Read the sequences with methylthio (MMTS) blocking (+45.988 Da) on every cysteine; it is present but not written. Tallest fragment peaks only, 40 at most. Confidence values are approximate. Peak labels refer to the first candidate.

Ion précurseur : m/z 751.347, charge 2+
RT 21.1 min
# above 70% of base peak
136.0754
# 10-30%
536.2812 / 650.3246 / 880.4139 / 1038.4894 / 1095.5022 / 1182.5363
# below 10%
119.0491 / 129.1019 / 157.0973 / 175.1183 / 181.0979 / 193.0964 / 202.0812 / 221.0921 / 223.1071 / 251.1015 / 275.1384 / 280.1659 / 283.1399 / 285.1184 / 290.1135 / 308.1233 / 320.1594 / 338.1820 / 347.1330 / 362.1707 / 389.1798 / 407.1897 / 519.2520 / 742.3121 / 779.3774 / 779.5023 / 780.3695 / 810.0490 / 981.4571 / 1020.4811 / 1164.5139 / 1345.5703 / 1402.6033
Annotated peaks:
| m/z | ion |
|---|---|
| 129.10 | a2 |
| 136.08 | imm(Y) |
| 157.10 | b2 |
| 175.12 | y1 |
| 193.10 | internal GY-CO |
| 202.08 | internal SGG |
| 221.09 | internal GY |
| 223.11 | internal YS-CO |
| 251.10 | internal YS |
| 290.11 | internal GYS-H2O |
| 308.12 | internal GYS |
| 320.16 | b3 |
| 338.18 | y2 |
| 362.17 | internal PTY |
| 389.18 | b4-H2O |
| 407.19 | b4 |
| 519.25 | y4-NH3 |
| 536.28 | y4 |
| 650.32 | y5 |
| 880.41 | y7 |
| 981.46 | y8 |
| 1020.48 | y9-H2O |
| 1038.49 | y9 |
| 1095.50 | y10 |
| 1164.51 | b12 |
| 1182.54 | y11 |
Peptide matches:
1. VGYSGGTTENPTYR 99%
Mods: none
Intensity explained: 88%
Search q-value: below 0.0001
Organism: Diaphorina citri
Neutral mass: 1500.679 Da

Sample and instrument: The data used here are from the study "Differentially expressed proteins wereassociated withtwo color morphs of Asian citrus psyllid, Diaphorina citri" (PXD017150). This one is from Diaphorina citri. The digest was prepared with trypsin. For these measurements the instrument was Q Exactive.